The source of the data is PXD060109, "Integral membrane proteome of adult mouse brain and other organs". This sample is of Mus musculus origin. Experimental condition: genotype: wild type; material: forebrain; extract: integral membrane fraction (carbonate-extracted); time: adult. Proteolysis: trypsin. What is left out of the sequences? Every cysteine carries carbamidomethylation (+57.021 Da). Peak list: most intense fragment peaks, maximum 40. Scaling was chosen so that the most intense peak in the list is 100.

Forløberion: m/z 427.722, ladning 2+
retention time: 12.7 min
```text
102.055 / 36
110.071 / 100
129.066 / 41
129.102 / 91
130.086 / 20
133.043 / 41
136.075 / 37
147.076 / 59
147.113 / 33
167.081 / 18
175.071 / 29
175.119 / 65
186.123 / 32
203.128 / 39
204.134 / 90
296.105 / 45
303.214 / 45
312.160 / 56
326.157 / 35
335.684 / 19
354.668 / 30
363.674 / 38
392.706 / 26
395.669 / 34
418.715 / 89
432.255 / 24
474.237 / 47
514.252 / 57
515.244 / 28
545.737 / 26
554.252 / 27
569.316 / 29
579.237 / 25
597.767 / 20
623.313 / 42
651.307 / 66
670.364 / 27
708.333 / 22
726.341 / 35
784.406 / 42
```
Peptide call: RNWGHGK 90%
Modifications: none; Formula: C37H55N15O9; Calculated monoisotopic mass: 853.4307 Da; Explained intensity: 43%; Backbone bonds with an ion: 3 of 6; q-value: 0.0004; Organism: Mus musculus; Measured neutral mass: 853.429 Da
Annotated peaks: imm. H (110.07), y1-H2O (129.10), y1-NH3 (130.09), y1 (147.11), y2-H2O (186.12), y2 (204.13), b5 2+ (326.16), b6 2+ (354.67), precursor-H2O 2+ (418.72), b4 (514.25), a5 (623.31), b5 (651.31), b6 (708.33)
Probable co-eluting peptide: SSCYNTHEKR, 3+, precursor 427.86. Ions: b2 (175.07), y1 (175.12), y2 (303.21), y3 (432.26), y4 (569.32), y5 (670.36), y6 (784.41)